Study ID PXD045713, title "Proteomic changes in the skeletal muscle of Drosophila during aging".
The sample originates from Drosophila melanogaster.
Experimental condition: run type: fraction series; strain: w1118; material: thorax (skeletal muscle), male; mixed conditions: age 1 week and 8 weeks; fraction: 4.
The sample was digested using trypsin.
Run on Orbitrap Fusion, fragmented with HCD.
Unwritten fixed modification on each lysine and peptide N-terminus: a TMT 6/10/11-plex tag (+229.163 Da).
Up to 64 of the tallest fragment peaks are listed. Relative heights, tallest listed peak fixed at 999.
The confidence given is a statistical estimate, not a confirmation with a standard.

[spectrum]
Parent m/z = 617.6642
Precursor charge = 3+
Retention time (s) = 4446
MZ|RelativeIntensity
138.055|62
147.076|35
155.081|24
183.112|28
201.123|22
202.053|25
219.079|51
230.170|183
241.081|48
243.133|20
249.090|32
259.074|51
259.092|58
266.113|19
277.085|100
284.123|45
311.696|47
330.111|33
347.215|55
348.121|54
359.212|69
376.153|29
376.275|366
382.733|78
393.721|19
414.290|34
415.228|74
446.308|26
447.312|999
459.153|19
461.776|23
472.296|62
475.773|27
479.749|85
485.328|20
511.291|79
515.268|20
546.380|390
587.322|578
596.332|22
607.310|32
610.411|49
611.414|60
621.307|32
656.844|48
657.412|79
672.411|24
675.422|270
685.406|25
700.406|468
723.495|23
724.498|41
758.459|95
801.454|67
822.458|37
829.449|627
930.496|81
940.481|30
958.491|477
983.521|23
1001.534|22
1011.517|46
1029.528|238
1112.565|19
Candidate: ELDLEEAM[+15.9949]EVAK, 0.99
Modifications: oxidation on M8 | Explained intensity: 83% | Bond coverage: 11 of 11 | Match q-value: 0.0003 | Organism: Drosophila melanogaster | Measured neutral mass: 1849.971 Da
Fragment ions: y1 = 376.28; y2 = 447.31; y3 = 546.38; y4 = 675.42; y5 = 822.46; b1 = 359.21; b2 = 472.30; b3 = 587.32; b4 = 700.41; b5 = 829.45; b6 = 958.49; b7 = 1029.53; y4-H2O = 657.41; y5-CH4SO = 758.46; b6-H2O = 940.48; b7-H2O = 1011.52; b8-CH4SO = 1112.57; a4 = 672.41; a5 = 801.45; a6 = 930.50; a7 = 1001.53; prec-CH4SO^3 = 596.33; int(AM[+15.9949]) = 219.08; int(EE-H2O) = 241.08; int(LE) = 243.13; int(M[+15.9949]E-CO) = 249.09; int(M[+15.9949]E-H2O) = 259.07; int(EE) = 259.09; int(M[+15.9949]E) = 277.09; int(EAM[+15.9949]-H2O) = 330.11; int(EAM[+15.9949]) = 348.12; int(M[+15.9949]EV) = 376.15; cleaved tag = 230.17